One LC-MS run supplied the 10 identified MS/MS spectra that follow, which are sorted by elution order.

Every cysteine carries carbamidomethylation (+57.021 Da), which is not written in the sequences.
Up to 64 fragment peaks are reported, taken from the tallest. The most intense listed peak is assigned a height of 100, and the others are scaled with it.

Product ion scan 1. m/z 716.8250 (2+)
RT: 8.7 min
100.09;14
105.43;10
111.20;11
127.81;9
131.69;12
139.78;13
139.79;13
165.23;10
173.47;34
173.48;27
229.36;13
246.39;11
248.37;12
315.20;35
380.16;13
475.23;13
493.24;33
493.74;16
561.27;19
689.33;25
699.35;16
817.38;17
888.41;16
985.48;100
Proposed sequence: SESGSPAQQSNNAR
Reliability: strong
Lower-ranked matches: none close
Calculated mass: 1431.6338 Da; Mass error: +1.1 ppm; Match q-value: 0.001; Protein: Ubiquitin-protein ligase E3 RBBP6 family protein (mpe1, B6K0V3)
Peak labels: 493.24 y9++ | 561.27 y5 | 689.33 y6 | 817.38 y7 | 888.41 y8 | 985.48 y9

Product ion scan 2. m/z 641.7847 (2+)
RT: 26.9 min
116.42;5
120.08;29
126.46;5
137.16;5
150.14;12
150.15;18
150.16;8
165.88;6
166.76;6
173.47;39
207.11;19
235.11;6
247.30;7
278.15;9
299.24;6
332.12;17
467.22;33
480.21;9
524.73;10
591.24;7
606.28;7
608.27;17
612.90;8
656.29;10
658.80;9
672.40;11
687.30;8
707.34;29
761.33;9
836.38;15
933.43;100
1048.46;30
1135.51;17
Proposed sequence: FSDPEVQSDMK
Reliability: very strong
Lower-ranked matches: none close
Calculated mass: 1281.5547 Da; Mass error: +0.1 ppm; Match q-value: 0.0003; Protein: Heat shock protein S (SJAG_01186, B6JZZ7)
Peak labels: 120.08 immonium F | 207.11 a2 | 235.11 b2 | 278.15 y2 | 332.12 b3-H2O | 467.22 y8++ | 480.21 y4 | 524.73 y9++ | 591.24 y5-NH3 | 608.27 y5 | 707.34 y6 | 836.38 y7 | 933.43 y8 | 1048.46 y9 | 1135.51 y10

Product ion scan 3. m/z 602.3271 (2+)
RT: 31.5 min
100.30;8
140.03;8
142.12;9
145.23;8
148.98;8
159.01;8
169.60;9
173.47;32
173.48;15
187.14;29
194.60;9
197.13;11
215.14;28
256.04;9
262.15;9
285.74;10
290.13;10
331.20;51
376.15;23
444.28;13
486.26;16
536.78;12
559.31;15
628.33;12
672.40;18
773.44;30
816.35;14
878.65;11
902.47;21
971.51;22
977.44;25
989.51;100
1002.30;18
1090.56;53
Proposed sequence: ITSETLDIPSK
Reliability: very strong
Lower-ranked matches: none close
Calculated mass: 1202.6394 Da; Mass error: +0.2 ppm; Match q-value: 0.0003; Protein: Vigilin (vgl1, B6K4Y1)
Peak labels: 187.14 a2 | 197.13 b2-H2O | 215.14 b2 | 331.20 y3 | 444.28 y4 | 486.26 y9-H2O++ | 536.78 y10-H2O++ | 559.31 y5 | 672.40 y6 | 773.44 y7 | 902.47 y8 | 971.51 y9-H2O | 989.51 y9 | 1090.56 y10

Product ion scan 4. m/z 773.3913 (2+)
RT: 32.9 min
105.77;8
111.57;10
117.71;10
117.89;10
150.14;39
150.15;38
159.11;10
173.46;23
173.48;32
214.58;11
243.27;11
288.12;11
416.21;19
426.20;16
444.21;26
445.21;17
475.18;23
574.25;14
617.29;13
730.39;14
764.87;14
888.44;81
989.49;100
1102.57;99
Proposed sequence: TGEGVITGTIEEPSR
Reliability: strong
Lower-ranked matches: none close
Calculated mass: 1544.7682 Da; Mass error: -0.1 ppm; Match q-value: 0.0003; Protein: Amino acid permease (SJAG_03829, B6K561)
Peak labels: 288.12 b3 | 416.21 y7++ | 426.20 b5-H2O | 444.21 b5 | 617.29 y5 | 888.44 y8 | 989.49 y9 | 1102.57 y10

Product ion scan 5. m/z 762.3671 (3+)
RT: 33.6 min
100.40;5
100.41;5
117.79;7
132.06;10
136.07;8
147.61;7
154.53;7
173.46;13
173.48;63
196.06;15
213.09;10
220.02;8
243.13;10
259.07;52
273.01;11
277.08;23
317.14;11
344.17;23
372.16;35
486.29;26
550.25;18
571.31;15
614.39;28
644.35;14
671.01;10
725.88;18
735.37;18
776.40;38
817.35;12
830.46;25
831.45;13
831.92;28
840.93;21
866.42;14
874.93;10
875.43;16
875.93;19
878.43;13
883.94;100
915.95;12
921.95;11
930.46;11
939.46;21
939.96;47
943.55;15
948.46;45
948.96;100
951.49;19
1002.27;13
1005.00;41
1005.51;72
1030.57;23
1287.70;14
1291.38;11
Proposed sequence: EM[Oxidation]IESQTYEQSLTDKPLEK
Reliability: very strong
Lower-ranked matches: none close
Calculated mass: 2284.0781 Da; Mass error: +0.6 ppm; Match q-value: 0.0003; Protein: Hydroxymethylglutaryl-CoA synthase (hcs1, B6K6Z8)
Peak labels: 136.07 immonium Y | 213.09 b2-CH4SO | 243.13 internal-IE | 259.07 b2-H2O | 277.08 b2 | 372.16 b3-H2O | 486.29 y4 | 571.31 y10-NH3++ | 614.39 y5 | 644.35 y11++ | 725.88 y12++ | 776.40 y13++ | 817.35 b7-H2O | 830.46 y7 | 831.92 y14-NH3++ | 874.93 y15-H2O++ | 875.43 y15-NH3++ | 875.93 y15-NH3++ iso1 | 883.94 y15++ | 939.46 y16-H2O++ | 939.96 y16-NH3++ | 943.55 y8 | 948.46 y16++ | 948.96 y16++ iso1 | 1005.00 y17++ | 1030.57 y9 | 1287.70 y11

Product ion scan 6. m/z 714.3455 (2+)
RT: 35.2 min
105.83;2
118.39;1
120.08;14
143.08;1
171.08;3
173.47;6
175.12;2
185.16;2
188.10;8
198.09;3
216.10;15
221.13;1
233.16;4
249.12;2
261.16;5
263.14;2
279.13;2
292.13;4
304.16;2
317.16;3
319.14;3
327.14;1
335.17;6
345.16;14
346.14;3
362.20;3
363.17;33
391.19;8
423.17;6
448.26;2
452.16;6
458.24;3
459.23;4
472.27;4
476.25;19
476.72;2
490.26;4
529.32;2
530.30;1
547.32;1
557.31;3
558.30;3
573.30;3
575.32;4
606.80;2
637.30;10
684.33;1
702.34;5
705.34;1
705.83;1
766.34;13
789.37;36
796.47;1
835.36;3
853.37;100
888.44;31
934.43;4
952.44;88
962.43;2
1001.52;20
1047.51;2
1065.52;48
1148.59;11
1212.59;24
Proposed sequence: NTFLVSEM[Oxidation]VSER
Reliability: very strong
Lower-ranked matches: none close
Calculated mass: 1426.6762 Da; Mass error: +0.2 ppm; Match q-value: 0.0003; Protein: Nucleosome assembly protein Nap2 (nap2, B6JX16)
Peak labels: 120.08 immonium F | 175.12 y1 | 188.10 a2 | 198.09 b2-H2O | 216.10 b2 | 221.13 internal-TF-CO | 233.16 internal-FL-CO | 249.12 internal-TF | 261.16 internal-FL | 304.16 y2 | 335.17 a3 | 345.16 b3-H2O | 346.14 b3-NH3 | 362.20 internal-TFL | 363.17 b3 | 391.19 y3 | 448.26 a4 | 458.24 b4-H2O | 459.23 b4-NH3 | 476.25 b4 | 476.72 y8++ | 490.26 y4 | 547.32 a5 | 557.31 b5-H2O | 573.30 y5-CH4SO | 575.32 b5 | 606.80 y10++ | 637.30 y5 | 702.34 y6-CH4SO | 705.34 parent-H2O++ | 705.83 parent-NH3++ | 766.34 y6 | 789.37 y7-CH4SO | 835.36 y7-H2O | 853.37 y7 | 888.44 y8-CH4SO | 934.43 y8-H2O | 952.44 y8 | 1001.52 y9-CH4SO | 1047.51 y9-H2O | 1065.52 y9 | 1148.59 y10-CH4SO | 1212.59 y10

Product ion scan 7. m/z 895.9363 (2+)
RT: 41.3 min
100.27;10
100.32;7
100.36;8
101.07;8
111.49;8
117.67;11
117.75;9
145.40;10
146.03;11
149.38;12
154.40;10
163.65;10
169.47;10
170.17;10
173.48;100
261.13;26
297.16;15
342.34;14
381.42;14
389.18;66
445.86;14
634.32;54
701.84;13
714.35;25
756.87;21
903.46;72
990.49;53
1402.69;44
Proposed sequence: M[Oxidation]LQPSDISPATPFGDAK
Reliability: strong
Lower-ranked matches: none close
Calculated mass: 1789.8557 Da; Mass error: +1.3 ppm; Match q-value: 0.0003; Protein: Threonine aldolase (gly1, B6K2I0)
Peak labels: 101.07 immonium Q | 261.13 b2 | 389.18 b3 | 634.32 y6 | 701.84 y14++ | 756.87 y15-H2O++ | 903.46 y9 | 990.49 y10 | 1402.69 y14

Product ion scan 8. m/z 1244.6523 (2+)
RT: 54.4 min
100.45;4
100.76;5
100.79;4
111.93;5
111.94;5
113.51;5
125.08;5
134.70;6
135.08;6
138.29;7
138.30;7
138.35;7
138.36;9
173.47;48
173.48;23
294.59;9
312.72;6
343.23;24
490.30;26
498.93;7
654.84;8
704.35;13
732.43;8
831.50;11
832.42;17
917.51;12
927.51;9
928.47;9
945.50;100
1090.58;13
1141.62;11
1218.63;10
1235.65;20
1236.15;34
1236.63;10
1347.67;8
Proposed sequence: KPTETFQLPVEGAGSDVLEFPVK
Reliability: strong
Lower-ranked matches: none close
Calculated mass: 2487.2897 Da; Mass error: +0.1 ppm; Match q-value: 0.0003; Protein: Proteasome interacting protein (txc1, B6K5L4)
Peak labels: 343.23 y3 | 490.30 y4 | 704.35 b6 | 732.43 y6 | 831.50 y7 | 832.42 b7 | 917.51 a8 | 928.47 b8-NH3 | 945.50 b8 | 1090.58 y10 | 1141.62 b10 | 1218.63 y12 | 1235.65 parent-H2O++ | 1236.15 parent-NH3++ | 1347.67 y13

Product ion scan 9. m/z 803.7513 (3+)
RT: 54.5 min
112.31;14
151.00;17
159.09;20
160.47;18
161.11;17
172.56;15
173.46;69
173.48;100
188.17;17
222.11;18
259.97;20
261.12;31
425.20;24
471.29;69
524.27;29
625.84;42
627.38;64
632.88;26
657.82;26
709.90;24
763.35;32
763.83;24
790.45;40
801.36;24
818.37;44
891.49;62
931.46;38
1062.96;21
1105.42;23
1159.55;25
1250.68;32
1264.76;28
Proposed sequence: ATQEM[Oxidation]LQIVEPYVTYGVPNLK
Reliability: strong
Lower-ranked matches: none close
Calculated mass: 2408.2297 Da; Mass error: +1.0 ppm; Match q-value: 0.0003
Peak labels: 471.29 y4 | 625.84 y11++ | 627.38 y6 | 790.45 y7 | 818.37 b7 | 891.49 y8 | 931.46 b8 | 1159.55 b10 | 1250.68 y11

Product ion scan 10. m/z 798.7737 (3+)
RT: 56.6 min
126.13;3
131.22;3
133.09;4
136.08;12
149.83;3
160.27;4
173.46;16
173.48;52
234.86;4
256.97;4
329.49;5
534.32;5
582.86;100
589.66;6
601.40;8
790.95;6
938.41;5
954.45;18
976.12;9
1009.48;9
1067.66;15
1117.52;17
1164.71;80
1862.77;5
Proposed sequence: LAENPETAQYIPPLQQVILTR
Reliability: strong
Lower-ranked matches: none close
Calculated mass: 2393.2955 Da; Mass error: +1.6 ppm; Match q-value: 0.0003; Protein: Eukaryotic translation initiation factor 3 subunit A (tif301, B6K0R9)
Peak labels: 136.08 immonium Y | 582.86 y10++ | 601.40 y5 | 954.45 b9 | 1067.66 y9 | 1117.52 b10 | 1164.71 y10

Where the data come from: Organism: Schizosaccharomyces japonicus. The study asks which proteins stably or transiently associate with the nuclear poly(A)-binding protein Pab2 in fission yeast Schizosaccharomyces japonicus, as part of work on Pab2's role in centromeric heterochromatin. Biotinylated proteins from a strain expressing Pab2-TurboID were compared with those from the untagged parental strain. Conditions of this sample: material: vegetative cells; genotype: Pab2-TurboID fusion; treatment: bait: Pab2-TurboID proximity labeling; extract: streptavidin enrichment of biotinylated proteins. For digestion, trypsin was used. Instrument used: Orbitrap Fusion. Fragmentation used: HCD.